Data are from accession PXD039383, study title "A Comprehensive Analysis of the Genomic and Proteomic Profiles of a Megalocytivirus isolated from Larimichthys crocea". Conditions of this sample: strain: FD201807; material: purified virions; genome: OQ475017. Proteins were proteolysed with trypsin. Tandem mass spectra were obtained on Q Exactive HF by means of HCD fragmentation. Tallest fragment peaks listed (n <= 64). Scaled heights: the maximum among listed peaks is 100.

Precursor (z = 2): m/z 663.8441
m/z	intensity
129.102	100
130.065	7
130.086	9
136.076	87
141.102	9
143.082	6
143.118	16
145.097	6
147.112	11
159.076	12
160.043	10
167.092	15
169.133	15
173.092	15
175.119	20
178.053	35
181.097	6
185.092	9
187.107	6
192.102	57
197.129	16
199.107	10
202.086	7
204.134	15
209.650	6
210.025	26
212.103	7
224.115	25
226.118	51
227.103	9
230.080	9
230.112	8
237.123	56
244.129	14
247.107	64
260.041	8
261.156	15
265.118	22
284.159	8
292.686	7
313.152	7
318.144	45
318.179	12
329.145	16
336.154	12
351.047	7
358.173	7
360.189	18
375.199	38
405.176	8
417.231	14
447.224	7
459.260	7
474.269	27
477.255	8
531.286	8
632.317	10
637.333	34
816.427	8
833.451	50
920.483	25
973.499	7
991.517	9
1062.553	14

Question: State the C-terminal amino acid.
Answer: K (lysine).

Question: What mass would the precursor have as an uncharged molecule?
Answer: The m/z less the proton mass (1.00728), all multiplied by 2, is 1325.674 Da.

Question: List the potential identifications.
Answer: YTAASPVYVNNK, probability 90%

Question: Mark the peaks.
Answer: 129.102 [y1-H2O], 130.086 [y1-NH3], 136.076 [Y immonium], 143.082 [internal AA], 145.097 [internal TA-CO], 147.112 [y1], 159.076 [internal AS], 169.133 [internal PV-CO], 173.092 [internal TA], 185.092 [internal SP], 197.129 [internal PV], 212.103 [internal AAS-H2O], 230.112 [internal AAS], 237.123 [a2], 244.129 [y2-NH3], 247.107 [b2-H2O], 261.156 [y2], 265.118 [b2], 284.159 [internal SPV], 318.144 [b3-H2O], 336.154 [b3], 358.173 [y3-NH3], 360.189 [y6-NH3(2+)], 375.199 [y3], 417.231 [y7(2+)], 447.224 [internal SPVY], 459.260 [internal PVYV], 474.269 [y4], 637.333 [y5], 816.427 [y7-NH3], 833.451 [y7], 920.483 [y8], 973.499 [y9-H2O], 991.517 [y9], 1062.553 [y10]